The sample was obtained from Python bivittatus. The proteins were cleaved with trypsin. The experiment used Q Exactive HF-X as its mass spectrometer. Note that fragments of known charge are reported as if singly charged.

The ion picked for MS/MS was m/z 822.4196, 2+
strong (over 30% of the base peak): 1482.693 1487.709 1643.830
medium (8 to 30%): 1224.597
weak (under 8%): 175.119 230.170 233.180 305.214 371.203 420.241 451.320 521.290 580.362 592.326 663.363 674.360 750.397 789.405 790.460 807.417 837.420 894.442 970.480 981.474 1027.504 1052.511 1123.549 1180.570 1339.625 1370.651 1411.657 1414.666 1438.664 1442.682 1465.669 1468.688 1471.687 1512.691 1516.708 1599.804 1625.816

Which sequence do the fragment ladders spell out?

The precursor ion at m/z 822.4196 carries charge 2+, so its neutral mass is 1642.825 Da.

The y series is read from the C-terminus and starts from water plus a proton (19.018):
y1 175.119: +156.101 = R
y? 674.360: +499.241 = a stretch of undetermined residues
y? 837.420: +163.060 = Y
y? 894.442: +57.022 = G
y? 981.474: +87.032 = S
y? 1052.511: +71.037 = A
y? 1123.549: +71.038 = A
y? 1224.597: +101.048 = T
From: last y ion; to: whole peptide (MH+); difference: 419.23 = D with the terminal +304.21

Take a proton (1.007) as the start and read the b series from the N-terminus:
b1 420.241: +419.234 = D with the terminal +304.21
b2 521.290: +101.049 = T
b3 592.326: +71.036 = A
b4 663.363: +71.037 = A
b5 750.397: +87.034 = S
b6 807.417: +57.020 = G
b7 970.480: +163.063 = Y
b8 1027.504: +57.024 = G
b? 1370.651: +343.147 = a stretch of undetermined residues
Step from the final b ion to the whole peptide (MH+ - H2O): 255.17 = tentatively R + V, order unknown

Joining the ladders at b 1370.651 and y 175.119: 99.07 = V

Combined: (+304.21)-DTAASGYG<gap 343.147>VR. These steps give only the mass of each gap.

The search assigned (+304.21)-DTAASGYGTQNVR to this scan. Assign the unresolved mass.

343.147 Da is TQN, whose residues add up to 343.149.
Calculated mass 1642.824 Da; observed 1642.825 Da.

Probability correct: 0.99
Fragment annotation:
m/z 175.119: y1
m/z 305.214: intact tag
m/z 371.203: y3-NH3
m/z 420.241: b1
m/z 521.290: b2
m/z 592.326: b3
m/z 663.363: b4
m/z 674.360: y6
m/z 750.397: b5
m/z 789.405: b6-H2O
m/z 807.417: b6
m/z 837.420: y7
m/z 894.442: y8
m/z 970.480: b7
m/z 981.474: y9
m/z 1027.504: b8
m/z 1052.511: y10
m/z 1123.549: y11
m/z 1224.597: y12
m/z 1370.651: b11
m/z 1643.830: p